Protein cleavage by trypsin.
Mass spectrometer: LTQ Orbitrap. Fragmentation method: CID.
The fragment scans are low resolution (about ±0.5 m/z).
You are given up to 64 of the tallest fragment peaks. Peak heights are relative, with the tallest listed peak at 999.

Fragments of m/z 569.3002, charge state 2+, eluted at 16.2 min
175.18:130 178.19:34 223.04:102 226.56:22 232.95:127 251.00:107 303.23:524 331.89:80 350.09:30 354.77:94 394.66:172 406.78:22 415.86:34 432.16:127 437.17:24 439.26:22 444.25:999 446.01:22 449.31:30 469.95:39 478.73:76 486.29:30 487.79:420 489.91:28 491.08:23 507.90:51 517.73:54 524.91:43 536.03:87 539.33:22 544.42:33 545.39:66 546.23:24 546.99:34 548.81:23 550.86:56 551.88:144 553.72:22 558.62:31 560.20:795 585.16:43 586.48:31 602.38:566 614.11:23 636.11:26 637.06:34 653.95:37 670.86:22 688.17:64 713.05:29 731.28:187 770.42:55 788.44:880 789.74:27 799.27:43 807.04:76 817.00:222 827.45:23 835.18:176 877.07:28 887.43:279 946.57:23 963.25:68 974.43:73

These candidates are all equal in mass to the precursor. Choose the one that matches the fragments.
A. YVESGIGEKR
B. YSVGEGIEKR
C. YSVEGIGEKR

B, namely YSVGEGIEKR. b and y ion matches: 10 for A, 18 for B and 16 for C.

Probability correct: 99%
Ions assigned:
y1: 175.18
a2: 223.04
b2-H2O: 232.95
b2: 251.00
y2: 303.23
b3-H2O: 331.89
b3: 350.09
y7^2+: 394.66
y3: 432.16
y8^2+: 444.25
y9^2+: 487.79
b5: 536.03
y4: 545.39
y4 13C: 546.23
p-H2O^2+: 560.20
y5-NH3: 585.16
y5: 602.38
b7-H2O: 688.17
y6: 731.28
y7-H2O: 770.42
y7: 788.44
b8: 835.18
y8: 887.43
b9: 963.25
y9: 974.43